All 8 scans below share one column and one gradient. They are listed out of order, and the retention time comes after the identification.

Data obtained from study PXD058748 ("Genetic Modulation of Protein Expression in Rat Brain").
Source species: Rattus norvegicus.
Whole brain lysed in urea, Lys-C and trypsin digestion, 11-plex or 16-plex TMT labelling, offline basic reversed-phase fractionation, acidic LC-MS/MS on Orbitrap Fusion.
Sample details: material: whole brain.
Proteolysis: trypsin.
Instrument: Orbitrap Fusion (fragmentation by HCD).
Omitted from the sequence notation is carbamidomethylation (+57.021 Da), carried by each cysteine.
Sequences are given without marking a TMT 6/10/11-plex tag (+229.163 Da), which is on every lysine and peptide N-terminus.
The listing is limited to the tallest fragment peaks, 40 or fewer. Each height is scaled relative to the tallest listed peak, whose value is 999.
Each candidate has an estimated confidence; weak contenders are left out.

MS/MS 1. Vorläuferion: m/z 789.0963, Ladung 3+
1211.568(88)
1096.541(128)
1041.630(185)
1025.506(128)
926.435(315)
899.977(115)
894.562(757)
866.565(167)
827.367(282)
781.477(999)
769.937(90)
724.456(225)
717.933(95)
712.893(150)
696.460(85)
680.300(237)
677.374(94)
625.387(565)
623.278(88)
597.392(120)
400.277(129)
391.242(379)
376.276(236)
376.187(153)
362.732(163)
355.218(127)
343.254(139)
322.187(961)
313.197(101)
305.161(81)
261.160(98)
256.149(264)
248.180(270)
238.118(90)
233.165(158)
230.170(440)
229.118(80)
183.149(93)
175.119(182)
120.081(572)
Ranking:
* IGPQVGLFLDAVVFGGEDFR (almost certain)
Fragment matches:
* 120.081 = imm F
* 175.119 = y1
* 229.118 = internal LD
* 230.170 = cleaved tag
* 233.165 = internal LF-CO
* 261.160 = internal LF
* 305.161 = y2-NH3
* 322.187 = y2
* 343.254 = b1
* 376.187 = internal FLD
* 400.277 = b2
* 597.392 = a4
* 623.278 = y5
* 625.387 = b4
* 680.300 = y6
* 696.460 = a5
* 724.456 = b5
* 781.477 = b6
* 827.367 = y7
* 866.565 = a7
* 894.562 = b7
* 926.435 = y8
* 1025.506 = y9
* 1041.630 = b8
* 1096.541 = y10
* 1211.568 = y11
Eluted at 66.1 min

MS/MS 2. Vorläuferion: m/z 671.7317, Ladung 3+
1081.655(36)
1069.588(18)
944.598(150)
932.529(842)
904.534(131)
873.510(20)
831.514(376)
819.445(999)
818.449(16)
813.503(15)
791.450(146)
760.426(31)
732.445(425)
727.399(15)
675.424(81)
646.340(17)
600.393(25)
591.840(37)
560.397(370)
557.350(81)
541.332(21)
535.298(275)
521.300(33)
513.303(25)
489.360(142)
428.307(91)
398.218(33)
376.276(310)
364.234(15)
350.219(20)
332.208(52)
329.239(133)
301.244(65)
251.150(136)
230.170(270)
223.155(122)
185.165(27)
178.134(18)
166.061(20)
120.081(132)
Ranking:
* VVEDFIHLVGDALK (almost certain)
Fragment matches:
* 120.081 = imm F
* 223.155 = internal IH-CO
* 230.170 = cleaved tag
* 251.150 = internal IH
* 301.244 = a1
* 329.239 = b1
* 350.219 = internal HLV
* 364.234 = internal IHL
* 376.276 = y1
* 398.218 = internal FIH
* 428.307 = b2
* 489.360 = y2
* 535.298 = b7(2+)
* 541.332 = y8(2+)
* 557.350 = b3
* 560.397 = y3
* 591.840 = b8(2+)
* 675.424 = y4
* 727.399 = b11(2+)
* 732.445 = y5
* 791.450 = a5
* 813.503 = y6-H2O
* 819.445 = b5
* 831.514 = y6
* 904.534 = a6
* 932.529 = b6
* 944.598 = y7
* 1069.588 = b7
* 1081.655 = y8
Eluted at 65.1 min

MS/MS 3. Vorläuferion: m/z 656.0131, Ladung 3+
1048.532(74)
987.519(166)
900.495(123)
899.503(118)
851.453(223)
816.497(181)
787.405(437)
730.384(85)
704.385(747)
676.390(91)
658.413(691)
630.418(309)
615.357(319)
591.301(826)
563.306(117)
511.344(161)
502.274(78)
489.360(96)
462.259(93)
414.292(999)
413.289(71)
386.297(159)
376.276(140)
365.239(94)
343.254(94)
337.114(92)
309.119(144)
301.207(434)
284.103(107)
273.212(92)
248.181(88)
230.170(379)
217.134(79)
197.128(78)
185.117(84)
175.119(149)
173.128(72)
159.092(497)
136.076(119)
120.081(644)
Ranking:
* MTELFQSLGDLNNVR (almost certain)
Fragment matches:
* 120.081 = imm F
* 175.119 = y1
* 230.170 = cleaved tag
* 462.259 = b2
* 502.274 = y4
* 563.306 = a3
* 591.301 = b3
* 615.357 = y5
* 676.390 = a4
* 704.385 = b4
* 730.384 = y6
* 787.405 = y7
* 851.453 = b5
* 900.495 = y8
* 987.519 = y9
* 1048.532 = b7-H2O
Eluted at 60.4 min

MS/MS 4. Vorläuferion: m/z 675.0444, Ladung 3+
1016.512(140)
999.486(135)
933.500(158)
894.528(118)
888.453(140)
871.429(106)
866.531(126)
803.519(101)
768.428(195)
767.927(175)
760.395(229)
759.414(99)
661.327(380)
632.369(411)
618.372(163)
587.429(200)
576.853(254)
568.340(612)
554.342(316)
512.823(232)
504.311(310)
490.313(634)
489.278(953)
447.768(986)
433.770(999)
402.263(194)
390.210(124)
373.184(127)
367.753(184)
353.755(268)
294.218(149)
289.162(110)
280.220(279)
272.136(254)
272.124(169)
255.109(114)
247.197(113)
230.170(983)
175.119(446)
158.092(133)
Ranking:
* KFCIQQVGDVTNR (almost certain)
Fragment matches:
* 158.092 = y1-NH3
* 175.119 = y1
* 230.170 = cleaved tag
* 272.124 = internal VGD
* 272.136 = y2-NH3
* 289.162 = y2
* 294.218 = b1(2+)
* 367.753 = b2(2+)
* 373.184 = y3-NH3
* 390.210 = y3
* 447.768 = b3(2+)
* 489.278 = y4
* 504.311 = b4(2+)
* 568.340 = b5(2+)
* 587.429 = b1
* 632.369 = b6(2+)
* 661.327 = y6
* 759.414 = b9-NH3(2+)
* 760.395 = y7
* 767.927 = b9(2+)
* 768.428 = b9(2+) isotope
* 866.531 = a3
* 871.429 = y8-NH3
* 888.453 = y8
* 894.528 = b3
* 999.486 = y9-NH3
* 1016.512 = y9
Eluted at 31.6 min

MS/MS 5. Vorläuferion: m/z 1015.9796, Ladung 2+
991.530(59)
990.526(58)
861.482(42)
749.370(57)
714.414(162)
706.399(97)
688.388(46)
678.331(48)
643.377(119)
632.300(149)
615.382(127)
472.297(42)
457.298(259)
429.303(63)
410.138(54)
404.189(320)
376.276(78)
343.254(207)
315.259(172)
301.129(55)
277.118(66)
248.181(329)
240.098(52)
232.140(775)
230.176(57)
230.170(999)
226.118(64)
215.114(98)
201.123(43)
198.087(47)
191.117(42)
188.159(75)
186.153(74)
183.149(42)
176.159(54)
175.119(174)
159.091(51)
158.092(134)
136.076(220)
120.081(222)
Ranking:
* LNWAFEMYDLDGDGR (almost certain)
Fragment matches:
* 120.081 = imm F
* 136.076 = imm Y
* 158.092 = y1-NH3
* 159.091 = imm W
* 175.119 = y1
* 215.114 = y2-NH3
* 230.170 = cleaved tag
* 232.140 = y2
* 277.118 = internal FE
* 301.129 = internal NW
* 315.259 = a1
* 343.254 = b1
* 404.189 = y4
* 410.138 = internal MYD
* 429.303 = a2
* 457.298 = b2
* 615.382 = a3
* 632.300 = y6
* 643.377 = b3
* 714.414 = b4
* 861.482 = b5
* 990.526 = b6
* 991.530 = b6 isotope
Eluted at 61.2 min

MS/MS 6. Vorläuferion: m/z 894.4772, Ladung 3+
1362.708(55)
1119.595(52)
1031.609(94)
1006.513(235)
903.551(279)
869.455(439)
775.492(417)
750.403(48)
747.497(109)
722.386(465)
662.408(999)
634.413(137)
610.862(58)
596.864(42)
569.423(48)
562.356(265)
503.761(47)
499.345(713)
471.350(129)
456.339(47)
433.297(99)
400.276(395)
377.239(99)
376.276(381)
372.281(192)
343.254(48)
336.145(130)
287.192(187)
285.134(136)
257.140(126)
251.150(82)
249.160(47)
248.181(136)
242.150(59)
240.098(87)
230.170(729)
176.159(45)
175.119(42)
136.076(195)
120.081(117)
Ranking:
* GLVYIQQTDDSLIHFCWK (almost certain)
Fragment matches:
* 120.081 = imm F
* 136.076 = imm Y
* 230.170 = cleaved tag
* 242.150 = internal IQ
* 251.150 = internal IH
* 257.140 = internal HF-CO
* 285.134 = internal HF
* 287.192 = b1
* 372.281 = a2
* 376.276 = y1
* 400.276 = b2
* 471.350 = a3
* 499.345 = b3
* 503.761 = y5(2+)
* 562.356 = y2
* 634.413 = a4
* 662.408 = b4
* 722.386 = y3
* 747.497 = a5
* 775.492 = b5
* 869.455 = y4
* 903.551 = b6
* 1006.513 = y5
* 1031.609 = b7
* 1119.595 = y6
* 1362.708 = b10
Eluted at 58.8 min

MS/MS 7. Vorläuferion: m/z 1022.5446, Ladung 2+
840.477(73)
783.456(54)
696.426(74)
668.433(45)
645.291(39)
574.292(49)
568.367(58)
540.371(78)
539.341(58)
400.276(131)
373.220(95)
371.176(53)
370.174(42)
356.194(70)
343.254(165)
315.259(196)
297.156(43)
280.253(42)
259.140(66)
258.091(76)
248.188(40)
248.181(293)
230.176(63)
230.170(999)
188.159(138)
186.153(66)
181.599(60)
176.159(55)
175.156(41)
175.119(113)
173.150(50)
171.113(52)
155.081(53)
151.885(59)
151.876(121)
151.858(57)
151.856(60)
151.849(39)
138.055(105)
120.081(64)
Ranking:
* LGPAQSGPCLFLSNPTR (almost certain)
Fragment matches:
* 120.081 = imm F
* 175.119 = y1
* 230.170 = cleaved tag
* 259.140 = y2-NH3
* 297.156 = internal PAQ
* 315.259 = a1
* 343.254 = b1
* 356.194 = y3-NH3
* 370.174 = internal QSGP
* 371.176 = internal PCL
* 373.220 = y3
* 400.276 = b2
* 540.371 = a4
* 568.367 = b4
* 574.292 = y5
* 668.433 = a5
* 696.426 = b5
* 783.456 = b6
* 840.477 = b7
Eluted at 43.5 min

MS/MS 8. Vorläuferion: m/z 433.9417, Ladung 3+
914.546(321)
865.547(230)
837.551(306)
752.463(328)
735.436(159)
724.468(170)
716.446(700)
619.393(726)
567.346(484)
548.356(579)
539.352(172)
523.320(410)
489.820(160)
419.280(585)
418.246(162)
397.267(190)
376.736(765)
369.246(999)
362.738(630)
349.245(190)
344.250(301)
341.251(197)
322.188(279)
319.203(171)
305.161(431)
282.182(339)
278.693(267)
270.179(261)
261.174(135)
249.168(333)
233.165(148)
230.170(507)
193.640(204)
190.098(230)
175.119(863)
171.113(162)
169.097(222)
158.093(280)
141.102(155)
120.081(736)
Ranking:
* RPTPALLFR (almost certain)
Fragment matches:
* 120.081 = imm F
* 141.102 = internal PA-CO
* 158.093 = y1-NH3
* 169.097 = internal PA
* 175.119 = y1
* 193.640 = b1(2+)
* 230.170 = cleaved tag
* 282.182 = internal PAL
* 305.161 = y2-NH3
* 322.188 = y2
* 376.736 = b5(2+)
* 418.246 = y3-NH3
* 489.820 = b7(2+)
* 548.356 = y4
* 567.346 = b3-NH3
* 619.393 = y5
* 716.446 = y6
* 724.468 = a5
* 735.436 = b5-NH3
* 752.463 = b5
* 837.551 = a6
* 865.547 = b6
* 914.546 = y8
Eluted at 27.8 min